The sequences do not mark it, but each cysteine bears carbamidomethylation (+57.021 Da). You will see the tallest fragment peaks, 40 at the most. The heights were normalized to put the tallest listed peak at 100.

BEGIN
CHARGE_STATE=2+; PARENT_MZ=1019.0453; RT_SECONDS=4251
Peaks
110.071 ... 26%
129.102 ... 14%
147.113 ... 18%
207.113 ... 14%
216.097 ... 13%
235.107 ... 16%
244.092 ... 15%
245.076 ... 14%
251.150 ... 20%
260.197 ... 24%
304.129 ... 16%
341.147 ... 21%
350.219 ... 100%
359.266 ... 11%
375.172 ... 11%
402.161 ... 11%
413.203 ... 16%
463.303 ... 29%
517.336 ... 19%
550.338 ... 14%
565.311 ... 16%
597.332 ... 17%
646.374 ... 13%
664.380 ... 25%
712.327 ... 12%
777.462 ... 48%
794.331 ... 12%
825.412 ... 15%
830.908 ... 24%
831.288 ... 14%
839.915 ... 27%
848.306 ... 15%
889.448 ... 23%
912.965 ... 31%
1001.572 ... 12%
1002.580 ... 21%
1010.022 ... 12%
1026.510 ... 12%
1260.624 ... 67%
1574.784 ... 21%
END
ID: VIHLSNLPHSGYSDSAVLK
Reliability: firm
Modified residues: none; Precursor error: +3.4 ppm; Explained intensity: 66%; Measured neutral mass: 2036.076 Da; Stretches of unproven order: V1-I2, P8-H9, S10-D14, S15-A16
Marked peaks: 110.07 (imm H), 129.10 (y(1)-H2O), 147.11 (y(1)), 251.15 (IH internal), 260.20 (y(2)), 350.22 (b(3)), 359.27 (y(3)), 463.30 (b(4)), 517.34 (y(5)), 550.34 (b(5)), 646.37 (b(6)-H2O), 664.38 (b(6)), 777.46 (b(7)), 830.91 (b(16)-H2O++), 839.92 (b(16)++), 889.45 (b(17)++), 912.97 (y(17)++), 1026.51 (y(10)), 1260.62 (y(12)), 1574.78 (y(15))

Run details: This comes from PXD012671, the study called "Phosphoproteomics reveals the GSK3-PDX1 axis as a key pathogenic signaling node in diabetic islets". Species in the dataset: Homo sapiens and Mus musculus. Sample conditions: material: pancreatic islets. The proteins had been digested by trypsin. Acquired on Q Exactive with HCD.